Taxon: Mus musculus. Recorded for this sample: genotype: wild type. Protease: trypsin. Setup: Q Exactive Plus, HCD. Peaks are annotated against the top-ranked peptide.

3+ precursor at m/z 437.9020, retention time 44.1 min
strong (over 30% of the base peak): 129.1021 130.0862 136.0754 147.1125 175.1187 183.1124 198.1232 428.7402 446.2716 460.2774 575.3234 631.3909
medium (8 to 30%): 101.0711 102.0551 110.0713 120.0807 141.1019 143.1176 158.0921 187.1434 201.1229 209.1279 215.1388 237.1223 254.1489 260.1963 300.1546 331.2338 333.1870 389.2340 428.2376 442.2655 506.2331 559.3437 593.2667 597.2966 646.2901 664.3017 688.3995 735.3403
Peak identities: 102.06: immonium E; 110.07: immonium H; 129.10: y1-H2O; 130.09: y1-NH3; 147.11: y1; 260.20: y2; 300.15: internal AVE; 331.23: y3; 442.27: y4-H2O; 460.28: y4; 506.23: b4-H2O; 559.34: y5; 593.27: b5-H2O; 664.30: b6-H2O; 735.34: b7-H2O
Candidate sequences: {"[+57.0215]-EVTHSAAVEALK": "very weak", "EVTH[+57.0215]SAAVEALK": "very weak"}
These differ only in where the modification sits.
Precursor neutral mass: 1310.684 Da